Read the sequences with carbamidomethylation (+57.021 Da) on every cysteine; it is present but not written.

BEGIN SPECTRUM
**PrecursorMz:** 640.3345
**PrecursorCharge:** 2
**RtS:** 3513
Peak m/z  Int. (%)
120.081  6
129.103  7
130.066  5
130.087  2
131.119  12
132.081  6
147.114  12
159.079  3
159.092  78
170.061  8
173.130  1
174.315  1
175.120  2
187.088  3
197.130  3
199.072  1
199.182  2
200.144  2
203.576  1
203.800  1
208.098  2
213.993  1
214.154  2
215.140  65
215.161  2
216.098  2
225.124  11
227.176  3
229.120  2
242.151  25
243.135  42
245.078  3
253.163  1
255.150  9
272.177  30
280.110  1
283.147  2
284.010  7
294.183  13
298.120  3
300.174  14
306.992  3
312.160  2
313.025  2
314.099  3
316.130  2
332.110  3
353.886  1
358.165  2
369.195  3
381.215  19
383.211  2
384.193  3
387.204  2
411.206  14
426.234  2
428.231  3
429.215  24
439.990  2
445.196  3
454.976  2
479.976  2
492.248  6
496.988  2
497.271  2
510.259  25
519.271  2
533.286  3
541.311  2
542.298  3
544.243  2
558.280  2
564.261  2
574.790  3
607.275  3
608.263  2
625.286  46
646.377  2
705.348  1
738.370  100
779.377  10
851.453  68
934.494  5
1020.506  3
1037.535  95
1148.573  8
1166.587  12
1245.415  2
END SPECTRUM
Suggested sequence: LQ[Deamidated]WLLDESFK
Match confidence: 99%
Molecular formula: C61H90N12O18 | Precursor mass error: +3.8 ppm | Share of listed intensity explained: 82% | From protein: Endoplasmic reticulum aminopeptidase 1 (ERAP1, Q9NZ08) | Species: Homo sapiens | Precursor neutral mass: 1278.654 Da | Order taken from the database: none
Annotation:
- immonium F, 120.081
- y1-18, 129.103
- y1-17, 130.087
- y1, 147.114
- immonium W, 159.092
- internal LL-28, 199.182
- a2, 215.140
- b2-18, 225.124
- internal LL, 227.176
- internal LD, 229.120
- b2, 243.135
- internal DE, 245.078
- internal WL-28, 272.177
- y2, 294.183
- internal WL, 300.174
- internal DES-18, 314.099
- internal Q[Deamidated]W, 316.130
- internal DES, 332.110
- internal LDE, 358.165
- y3, 381.215
- b3-18, 411.206
- y7^2+, 426.234
- b3, 429.215
- internal LDES, 445.196
- y4-18, 492.248
- y4, 510.259
- y8^2+, 519.271
- b4, 542.298
- y9-18^2+, 574.790
- y5-18, 607.275
- y5-17, 608.263
- y5, 625.286
- y6, 738.370
- y7, 851.453
- y8-17, 1020.506
- y8, 1037.535
- y9-18, 1148.573
- y9, 1166.587

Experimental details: The sample originates from Homo sapiens. Proteolytic enzyme: trypsin. Which fragmentation method? HCD.